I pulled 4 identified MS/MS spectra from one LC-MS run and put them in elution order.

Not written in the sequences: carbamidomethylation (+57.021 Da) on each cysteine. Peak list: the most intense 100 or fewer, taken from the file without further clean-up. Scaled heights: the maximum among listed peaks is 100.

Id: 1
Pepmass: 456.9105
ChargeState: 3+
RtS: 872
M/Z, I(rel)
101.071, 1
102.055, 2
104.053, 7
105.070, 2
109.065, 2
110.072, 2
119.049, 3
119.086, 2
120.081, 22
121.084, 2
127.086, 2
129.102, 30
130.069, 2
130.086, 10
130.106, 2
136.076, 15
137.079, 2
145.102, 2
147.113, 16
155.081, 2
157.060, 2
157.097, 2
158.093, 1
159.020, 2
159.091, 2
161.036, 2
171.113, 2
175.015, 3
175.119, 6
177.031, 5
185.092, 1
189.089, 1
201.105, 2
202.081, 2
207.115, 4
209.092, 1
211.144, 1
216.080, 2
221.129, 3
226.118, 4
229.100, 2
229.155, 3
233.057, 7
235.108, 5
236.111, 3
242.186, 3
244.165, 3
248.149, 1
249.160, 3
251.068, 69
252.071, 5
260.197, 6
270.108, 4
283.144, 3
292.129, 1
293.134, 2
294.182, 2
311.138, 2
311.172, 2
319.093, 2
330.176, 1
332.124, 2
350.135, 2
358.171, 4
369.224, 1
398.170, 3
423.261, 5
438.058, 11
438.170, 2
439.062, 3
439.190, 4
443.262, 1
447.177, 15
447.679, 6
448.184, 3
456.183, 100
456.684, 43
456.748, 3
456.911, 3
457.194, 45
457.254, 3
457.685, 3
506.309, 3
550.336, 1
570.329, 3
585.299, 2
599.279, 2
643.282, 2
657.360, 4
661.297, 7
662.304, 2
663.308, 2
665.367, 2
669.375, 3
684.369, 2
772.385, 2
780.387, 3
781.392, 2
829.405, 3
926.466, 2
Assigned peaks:
  120.081 Imm-F
  121.084 Imm-F M+1
  129.102 y1-H2O
  130.086 y1-NH3
  130.106 y1-H2O M+1
  136.076 Imm-Y
  137.079 Imm-Y M+1
  147.113 y1
  242.186 b2
  260.197 y2
  270.108 int. PGD
  330.176 int. KNS
  332.124 int. DSF-H2O
  350.135 int. DSF
  398.170 int. SFY
  423.261 y3
  443.262 b4
  456.911 parent+++
  570.329 y4
  657.360 y5
  772.385 y6
  829.405 y7
  926.466 y8
Candidates, best first:
* IKNSPGDSFYIK [99%]
Precursor error: +0.8 ppm; Bonds covered: 9 of 11

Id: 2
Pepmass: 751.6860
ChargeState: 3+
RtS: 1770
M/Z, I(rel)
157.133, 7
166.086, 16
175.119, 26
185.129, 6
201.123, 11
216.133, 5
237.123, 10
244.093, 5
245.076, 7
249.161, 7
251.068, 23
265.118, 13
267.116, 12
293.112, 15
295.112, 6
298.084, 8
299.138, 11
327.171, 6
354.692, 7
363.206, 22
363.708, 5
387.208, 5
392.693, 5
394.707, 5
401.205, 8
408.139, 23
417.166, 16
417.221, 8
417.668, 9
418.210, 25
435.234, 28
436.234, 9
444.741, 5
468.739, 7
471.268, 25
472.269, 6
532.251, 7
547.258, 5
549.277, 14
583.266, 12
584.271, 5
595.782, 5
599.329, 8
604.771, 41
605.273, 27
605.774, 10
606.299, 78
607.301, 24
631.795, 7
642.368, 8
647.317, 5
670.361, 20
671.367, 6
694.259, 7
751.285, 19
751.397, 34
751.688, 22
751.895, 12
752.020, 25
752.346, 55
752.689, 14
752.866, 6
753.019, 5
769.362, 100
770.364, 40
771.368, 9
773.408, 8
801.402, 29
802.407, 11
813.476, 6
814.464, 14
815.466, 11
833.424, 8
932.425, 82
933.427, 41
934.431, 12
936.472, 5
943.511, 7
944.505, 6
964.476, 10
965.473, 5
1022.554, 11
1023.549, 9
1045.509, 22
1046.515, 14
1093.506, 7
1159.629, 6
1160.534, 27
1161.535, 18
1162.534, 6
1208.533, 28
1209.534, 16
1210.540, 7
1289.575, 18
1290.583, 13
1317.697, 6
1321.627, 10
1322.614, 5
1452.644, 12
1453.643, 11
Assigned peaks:
  175.119 y1
  244.093 int. DQ
  245.076 int. ED
  265.118 int. YE-CO
  267.116 int. MY-CO
  293.112 int. YE
  295.112 int. MY
  327.171 b6-NH3++
  392.693 b7-NH3++
  401.205 b7++
  408.139 int. YED
  417.221 y3-H2O
  418.210 y3-NH3
  435.234 y3
  436.234 y3 M+1
  471.268 b4
  472.269 b4 M+1
  532.251 y4-NH3
  547.258 b9++
  549.277 y4
  599.329 b5
  604.771 b10++
  605.273 b10++ M+1
  605.774 b10++ M+2
  606.299 y5
  607.301 y5 M+1
  642.368 a6
  670.361 b6
  671.367 b6 M+1
  751.688 parent+++
  752.020 parent+++ M+1
  769.362 y6
  770.364 y6 M+1
  771.368 y6 M+2
  773.408 a7
  801.402 b7
  802.407 b7 M+1
  932.425 y7
  933.427 y7 M+1
  934.431 y7 M+2
  1045.509 y8
  1046.515 y8 M+1
  1093.506 b9
  1160.534 y9
  1161.535 y9 M+1
  1162.534 y9 M+2
  1208.533 b10
  1209.534 b10 M+1
  1210.540 b10 M+2
  1289.575 y10
  1290.583 y10 M+1
  1321.627 b11
  1452.644 y11
  1453.643 y11 M+1
Candidates, best first:
* RKADQAMYEDLYYGNPYR [99%]
Precursor error: +1.8 ppm; Bonds covered: 13 of 17

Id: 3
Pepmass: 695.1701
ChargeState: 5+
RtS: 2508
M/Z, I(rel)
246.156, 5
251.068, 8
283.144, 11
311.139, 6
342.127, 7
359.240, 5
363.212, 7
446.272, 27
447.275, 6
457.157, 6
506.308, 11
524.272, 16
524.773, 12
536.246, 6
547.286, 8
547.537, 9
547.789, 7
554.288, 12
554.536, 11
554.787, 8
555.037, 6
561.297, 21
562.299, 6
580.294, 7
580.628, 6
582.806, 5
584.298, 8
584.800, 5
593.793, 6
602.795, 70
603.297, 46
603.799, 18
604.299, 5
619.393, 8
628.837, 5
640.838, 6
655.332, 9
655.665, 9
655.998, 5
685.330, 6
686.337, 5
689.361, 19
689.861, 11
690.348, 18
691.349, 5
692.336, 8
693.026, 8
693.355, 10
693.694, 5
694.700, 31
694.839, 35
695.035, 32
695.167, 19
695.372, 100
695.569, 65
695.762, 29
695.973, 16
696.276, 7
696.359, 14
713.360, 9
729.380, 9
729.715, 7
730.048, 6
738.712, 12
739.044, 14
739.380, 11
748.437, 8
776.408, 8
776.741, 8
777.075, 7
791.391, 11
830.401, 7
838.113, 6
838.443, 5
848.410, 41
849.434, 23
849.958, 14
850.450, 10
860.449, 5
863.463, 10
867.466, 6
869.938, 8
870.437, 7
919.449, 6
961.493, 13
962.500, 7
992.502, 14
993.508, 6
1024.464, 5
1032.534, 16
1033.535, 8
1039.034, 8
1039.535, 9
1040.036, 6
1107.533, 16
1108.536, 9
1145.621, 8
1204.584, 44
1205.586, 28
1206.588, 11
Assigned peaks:
  363.212 int. PHK
  446.272 y4
  447.275 y4 M+1
  524.272 b9++
  524.773 b9++ M+1
  561.297 y5
  562.299 y5 M+1
  580.294 b16+++
  580.628 b16+++ M+1
  655.332 b18+++
  655.665 b18+++ M+1
  655.998 b18+++ M+2
  685.330 b6
  686.337 b6 M+1
  690.348 y6
  691.349 y6 M+1
  693.026 b19+++
  693.355 b19+++ M+1
  693.694 b19+++ M+2
  695.167 parent^5
  738.712 b20+++
  739.044 b20+++ M+1
  739.380 b20+++ M+2
  776.408 b21+++
  776.741 b21+++ M+1
  777.075 b21+++ M+2
  791.391 y7
  830.401 y8-H2O
  848.410 y8
  869.938 b16++
  870.437 b16++ M+1
  919.449 b8
  961.493 y9
  962.500 y9 M+1
  1032.534 y10
  1033.535 y10 M+1
  1039.034 b19++
  1039.535 b19++ M+1
  1040.036 b19++ M+2
  1145.621 y11
Candidates, best first:
* TIEHGFPHKPSALAHDPQLHLLAIGTEDGTLR [99%]
Precursor error: +2.4 ppm; Bonds covered: 15 of 31

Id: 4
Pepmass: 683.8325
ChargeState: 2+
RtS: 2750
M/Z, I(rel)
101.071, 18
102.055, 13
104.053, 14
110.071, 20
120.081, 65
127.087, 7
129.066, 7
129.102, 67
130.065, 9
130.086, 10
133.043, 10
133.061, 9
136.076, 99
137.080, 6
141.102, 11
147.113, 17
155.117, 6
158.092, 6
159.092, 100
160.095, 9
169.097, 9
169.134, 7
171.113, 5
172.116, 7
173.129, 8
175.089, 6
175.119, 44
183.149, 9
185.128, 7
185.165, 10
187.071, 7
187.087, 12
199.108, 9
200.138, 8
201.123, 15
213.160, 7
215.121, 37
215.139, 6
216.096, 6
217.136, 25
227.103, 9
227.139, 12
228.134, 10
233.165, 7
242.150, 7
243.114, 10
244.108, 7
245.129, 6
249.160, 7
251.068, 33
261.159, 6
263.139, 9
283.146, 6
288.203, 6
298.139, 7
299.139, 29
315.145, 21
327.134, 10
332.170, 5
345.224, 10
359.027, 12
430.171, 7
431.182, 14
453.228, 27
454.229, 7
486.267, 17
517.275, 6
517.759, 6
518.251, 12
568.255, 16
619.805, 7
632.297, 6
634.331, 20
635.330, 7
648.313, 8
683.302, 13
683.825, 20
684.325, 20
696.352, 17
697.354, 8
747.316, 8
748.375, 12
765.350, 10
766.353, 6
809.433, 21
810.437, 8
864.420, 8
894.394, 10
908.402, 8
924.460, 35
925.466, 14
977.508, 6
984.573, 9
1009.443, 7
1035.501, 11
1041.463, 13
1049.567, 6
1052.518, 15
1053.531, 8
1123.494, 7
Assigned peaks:
  101.071 a2
  104.053 Imm-M
  120.081 Imm-F
  129.066 b2
  158.092 y1-NH3
  159.092 Imm-W
  160.095 Imm-W M+1
  175.119 y1
  315.145 b3
  430.171 int. WQD
  453.228 y3
  454.229 y3 M+1
  517.759 y8-H2O++
  518.251 y8-NH3++
  568.255 y4
  619.805 y9++
  648.313 y10++
  696.352 y5
  697.354 y5 M+1
  809.433 y6
  810.437 y6 M+1
  924.460 y7
  925.466 y7 M+1
  1035.501 y8-NH3
  1052.518 y8
Candidates, best first:
* AGWQDLKDFMR [99%]
Precursor error: +0.4 ppm; Bonds covered: 9 of 10

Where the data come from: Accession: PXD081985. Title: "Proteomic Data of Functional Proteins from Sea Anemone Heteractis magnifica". Proteins of the sea anemone Heteractis magnifica tentacle and column were profiled by integrating transcriptome and shotgun proteomics to catalogue venom and functional protein families. This deposit holds tissue proteome runs; the tissues were compared descriptively. Tissue lysed in urea buffer with protease inhibitors, 10 kDa ultrafiltration, TCEP reduction, iodoacetamide alkylation, acetone precipitation, trypsin digestion, C18 desalting; Easy-nanoLC 1200 with Q Exactive Plus, positive mode, HCD data-dependent acquisition. The sample: organism: Heteractis magnifica; material: tentacle tissue. Enzyme: trypsin. How were the ions fragmented? By HCD.